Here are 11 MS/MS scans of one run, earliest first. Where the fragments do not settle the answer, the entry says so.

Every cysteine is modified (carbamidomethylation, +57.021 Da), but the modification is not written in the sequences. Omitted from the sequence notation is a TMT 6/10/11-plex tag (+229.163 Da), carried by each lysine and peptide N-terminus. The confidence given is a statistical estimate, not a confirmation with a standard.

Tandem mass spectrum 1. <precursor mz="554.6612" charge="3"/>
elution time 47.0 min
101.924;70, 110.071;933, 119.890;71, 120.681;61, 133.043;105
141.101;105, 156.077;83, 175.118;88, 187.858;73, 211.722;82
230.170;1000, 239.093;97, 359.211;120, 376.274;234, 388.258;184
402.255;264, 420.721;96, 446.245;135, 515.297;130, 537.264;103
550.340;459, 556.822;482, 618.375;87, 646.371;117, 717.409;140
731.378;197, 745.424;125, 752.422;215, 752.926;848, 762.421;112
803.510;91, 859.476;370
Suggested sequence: ESKPPDSSK
ID confidence: 0.90
Explained intensity: 45%
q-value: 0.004
From protein: Serotransferrin (TF, Q29443)
Organism: Bos taurus
Order taken from the database: P5-D6
Explained peaks:
  376.27 y1
  550.34 y3
  762.42 y5
  859.48 y6
  359.21 b1
  446.25 b2
  803.51 b3
  402.26 b3++
  556.82 b6++
  230.17 tag ion

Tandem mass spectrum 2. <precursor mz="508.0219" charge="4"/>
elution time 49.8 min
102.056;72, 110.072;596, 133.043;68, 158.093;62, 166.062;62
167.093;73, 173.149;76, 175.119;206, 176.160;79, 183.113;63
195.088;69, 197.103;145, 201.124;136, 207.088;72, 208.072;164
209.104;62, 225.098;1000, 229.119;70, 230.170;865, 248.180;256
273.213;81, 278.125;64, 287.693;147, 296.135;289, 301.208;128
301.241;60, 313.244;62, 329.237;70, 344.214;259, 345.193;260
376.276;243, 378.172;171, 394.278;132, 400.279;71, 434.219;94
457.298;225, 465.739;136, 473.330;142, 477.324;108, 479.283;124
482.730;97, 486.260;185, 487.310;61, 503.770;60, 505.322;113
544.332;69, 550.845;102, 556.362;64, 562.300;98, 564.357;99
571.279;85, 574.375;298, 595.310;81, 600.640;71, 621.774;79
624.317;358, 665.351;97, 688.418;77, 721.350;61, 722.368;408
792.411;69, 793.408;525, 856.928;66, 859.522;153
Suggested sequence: no reliable match

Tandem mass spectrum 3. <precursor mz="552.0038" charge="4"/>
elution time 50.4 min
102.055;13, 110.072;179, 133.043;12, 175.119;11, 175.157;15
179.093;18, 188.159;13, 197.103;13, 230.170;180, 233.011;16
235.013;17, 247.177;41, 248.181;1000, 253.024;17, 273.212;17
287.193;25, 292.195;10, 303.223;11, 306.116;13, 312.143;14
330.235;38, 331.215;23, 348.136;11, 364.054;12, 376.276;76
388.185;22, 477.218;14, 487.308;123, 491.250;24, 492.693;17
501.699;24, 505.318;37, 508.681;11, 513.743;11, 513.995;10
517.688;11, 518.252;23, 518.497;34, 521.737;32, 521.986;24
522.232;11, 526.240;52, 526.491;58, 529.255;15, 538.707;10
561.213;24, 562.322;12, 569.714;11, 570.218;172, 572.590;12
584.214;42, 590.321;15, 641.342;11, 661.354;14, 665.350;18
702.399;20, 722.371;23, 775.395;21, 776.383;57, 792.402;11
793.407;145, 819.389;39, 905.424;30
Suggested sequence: no peptide assigned

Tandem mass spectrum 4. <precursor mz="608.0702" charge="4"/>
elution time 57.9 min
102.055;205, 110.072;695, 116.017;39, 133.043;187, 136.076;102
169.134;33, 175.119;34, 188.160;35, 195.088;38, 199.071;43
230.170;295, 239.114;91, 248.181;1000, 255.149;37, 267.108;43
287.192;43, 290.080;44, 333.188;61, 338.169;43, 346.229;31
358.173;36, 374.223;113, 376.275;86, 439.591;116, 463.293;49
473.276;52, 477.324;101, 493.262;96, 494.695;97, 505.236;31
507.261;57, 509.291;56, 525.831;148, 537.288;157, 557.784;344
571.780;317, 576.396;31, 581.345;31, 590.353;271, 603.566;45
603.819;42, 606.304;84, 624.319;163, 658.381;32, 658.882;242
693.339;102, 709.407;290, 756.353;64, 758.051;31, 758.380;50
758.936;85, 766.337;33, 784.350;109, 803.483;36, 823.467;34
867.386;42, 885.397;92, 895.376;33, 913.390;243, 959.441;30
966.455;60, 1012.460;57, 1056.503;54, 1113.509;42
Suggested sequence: none found

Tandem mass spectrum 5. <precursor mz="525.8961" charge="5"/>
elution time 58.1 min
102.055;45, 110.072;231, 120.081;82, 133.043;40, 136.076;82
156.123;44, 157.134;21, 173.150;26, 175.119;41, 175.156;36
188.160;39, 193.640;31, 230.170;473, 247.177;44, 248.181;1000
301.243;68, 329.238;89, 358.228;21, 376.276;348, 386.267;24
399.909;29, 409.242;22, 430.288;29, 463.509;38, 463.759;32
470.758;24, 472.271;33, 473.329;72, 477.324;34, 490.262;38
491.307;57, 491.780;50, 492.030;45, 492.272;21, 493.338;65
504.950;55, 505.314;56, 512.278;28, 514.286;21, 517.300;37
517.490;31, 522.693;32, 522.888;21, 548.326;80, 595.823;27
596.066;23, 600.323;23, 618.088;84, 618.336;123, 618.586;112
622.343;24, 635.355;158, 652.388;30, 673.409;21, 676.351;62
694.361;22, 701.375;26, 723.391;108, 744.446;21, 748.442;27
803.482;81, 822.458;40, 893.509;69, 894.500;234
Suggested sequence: unassigned

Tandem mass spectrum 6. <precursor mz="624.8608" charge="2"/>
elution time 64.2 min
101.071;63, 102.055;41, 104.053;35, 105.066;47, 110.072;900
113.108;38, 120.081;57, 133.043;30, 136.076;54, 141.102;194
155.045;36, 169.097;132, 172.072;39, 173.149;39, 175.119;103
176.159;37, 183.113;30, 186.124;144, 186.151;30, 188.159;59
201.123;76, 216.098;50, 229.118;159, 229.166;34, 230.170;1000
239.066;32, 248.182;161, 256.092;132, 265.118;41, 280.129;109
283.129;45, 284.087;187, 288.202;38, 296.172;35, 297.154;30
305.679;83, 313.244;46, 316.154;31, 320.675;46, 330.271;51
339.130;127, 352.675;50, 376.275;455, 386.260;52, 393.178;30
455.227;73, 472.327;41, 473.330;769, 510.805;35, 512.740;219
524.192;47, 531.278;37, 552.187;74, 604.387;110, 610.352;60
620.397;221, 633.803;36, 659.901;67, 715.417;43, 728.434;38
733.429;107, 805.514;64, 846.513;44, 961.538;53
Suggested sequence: no peptide assigned

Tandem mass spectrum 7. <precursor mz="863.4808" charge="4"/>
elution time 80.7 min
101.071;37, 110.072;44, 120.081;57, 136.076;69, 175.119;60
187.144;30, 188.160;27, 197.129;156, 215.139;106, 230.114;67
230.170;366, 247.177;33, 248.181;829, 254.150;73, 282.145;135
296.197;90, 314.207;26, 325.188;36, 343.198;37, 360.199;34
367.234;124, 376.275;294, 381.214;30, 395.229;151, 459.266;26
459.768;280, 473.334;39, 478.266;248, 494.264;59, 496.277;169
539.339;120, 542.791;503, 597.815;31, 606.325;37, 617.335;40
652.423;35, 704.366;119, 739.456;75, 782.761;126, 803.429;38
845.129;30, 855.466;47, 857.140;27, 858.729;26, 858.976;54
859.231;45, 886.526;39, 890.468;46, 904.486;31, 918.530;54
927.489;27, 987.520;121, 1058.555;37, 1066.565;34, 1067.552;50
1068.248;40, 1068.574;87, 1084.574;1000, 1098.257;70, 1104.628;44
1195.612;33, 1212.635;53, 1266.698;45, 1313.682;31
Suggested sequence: no confident match

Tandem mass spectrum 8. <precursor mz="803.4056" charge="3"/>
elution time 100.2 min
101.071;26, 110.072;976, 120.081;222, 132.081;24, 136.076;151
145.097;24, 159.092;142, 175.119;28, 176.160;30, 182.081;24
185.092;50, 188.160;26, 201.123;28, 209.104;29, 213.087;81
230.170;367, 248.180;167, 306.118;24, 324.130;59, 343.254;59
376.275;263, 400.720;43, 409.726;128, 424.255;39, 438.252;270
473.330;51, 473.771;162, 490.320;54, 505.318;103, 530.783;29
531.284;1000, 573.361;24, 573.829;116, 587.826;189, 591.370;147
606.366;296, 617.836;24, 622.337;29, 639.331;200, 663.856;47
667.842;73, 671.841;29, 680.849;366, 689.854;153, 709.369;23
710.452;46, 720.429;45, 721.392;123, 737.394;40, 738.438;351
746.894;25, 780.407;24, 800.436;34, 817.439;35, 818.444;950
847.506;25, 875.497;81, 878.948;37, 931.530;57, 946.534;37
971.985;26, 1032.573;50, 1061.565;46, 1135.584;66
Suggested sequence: no confident match

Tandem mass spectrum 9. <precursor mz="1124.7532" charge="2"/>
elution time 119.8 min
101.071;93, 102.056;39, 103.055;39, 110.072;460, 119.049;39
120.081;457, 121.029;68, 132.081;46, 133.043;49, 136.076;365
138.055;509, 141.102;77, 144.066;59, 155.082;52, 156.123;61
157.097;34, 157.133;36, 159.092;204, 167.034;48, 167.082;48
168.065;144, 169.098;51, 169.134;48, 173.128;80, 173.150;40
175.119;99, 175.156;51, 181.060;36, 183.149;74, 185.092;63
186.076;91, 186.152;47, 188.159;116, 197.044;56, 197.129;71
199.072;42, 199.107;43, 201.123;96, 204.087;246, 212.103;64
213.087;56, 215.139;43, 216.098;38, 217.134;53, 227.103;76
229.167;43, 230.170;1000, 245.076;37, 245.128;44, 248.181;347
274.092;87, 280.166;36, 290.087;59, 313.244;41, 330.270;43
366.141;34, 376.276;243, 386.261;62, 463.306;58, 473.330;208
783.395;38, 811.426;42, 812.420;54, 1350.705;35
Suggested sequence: unassigned

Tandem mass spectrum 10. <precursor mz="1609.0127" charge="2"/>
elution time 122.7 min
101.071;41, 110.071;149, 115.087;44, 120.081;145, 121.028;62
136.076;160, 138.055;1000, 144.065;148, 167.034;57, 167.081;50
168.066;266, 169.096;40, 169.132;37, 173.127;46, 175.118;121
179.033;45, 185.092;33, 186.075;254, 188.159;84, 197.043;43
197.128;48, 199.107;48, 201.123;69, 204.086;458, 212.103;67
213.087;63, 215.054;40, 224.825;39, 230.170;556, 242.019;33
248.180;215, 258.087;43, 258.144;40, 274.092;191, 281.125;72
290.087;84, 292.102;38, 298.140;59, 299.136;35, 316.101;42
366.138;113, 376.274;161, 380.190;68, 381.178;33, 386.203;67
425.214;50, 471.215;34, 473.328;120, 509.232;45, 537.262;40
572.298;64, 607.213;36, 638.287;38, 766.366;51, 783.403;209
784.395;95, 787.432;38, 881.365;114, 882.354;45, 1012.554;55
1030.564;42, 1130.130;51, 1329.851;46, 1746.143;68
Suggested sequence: no confident match

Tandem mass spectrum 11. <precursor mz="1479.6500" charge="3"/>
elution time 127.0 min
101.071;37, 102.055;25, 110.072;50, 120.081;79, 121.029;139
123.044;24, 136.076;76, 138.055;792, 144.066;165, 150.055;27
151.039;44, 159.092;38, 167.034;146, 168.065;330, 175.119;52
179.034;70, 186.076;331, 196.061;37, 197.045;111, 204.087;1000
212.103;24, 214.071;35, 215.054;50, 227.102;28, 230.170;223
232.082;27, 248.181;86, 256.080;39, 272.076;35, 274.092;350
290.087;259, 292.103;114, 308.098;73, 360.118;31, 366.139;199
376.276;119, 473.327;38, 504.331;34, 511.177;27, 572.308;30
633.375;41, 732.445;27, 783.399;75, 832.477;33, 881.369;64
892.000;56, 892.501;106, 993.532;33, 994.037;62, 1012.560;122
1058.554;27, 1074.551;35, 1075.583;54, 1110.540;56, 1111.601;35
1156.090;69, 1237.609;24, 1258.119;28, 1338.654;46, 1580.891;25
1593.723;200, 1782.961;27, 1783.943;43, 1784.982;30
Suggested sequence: none found

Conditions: The material is from Bos taurus. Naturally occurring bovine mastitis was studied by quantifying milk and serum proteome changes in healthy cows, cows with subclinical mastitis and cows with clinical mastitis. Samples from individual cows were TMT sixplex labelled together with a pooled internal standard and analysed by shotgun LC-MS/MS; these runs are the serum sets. Recorded for this sample: material: serum. Enzymatic digestion was performed using trypsin. MS used: Q Exactive.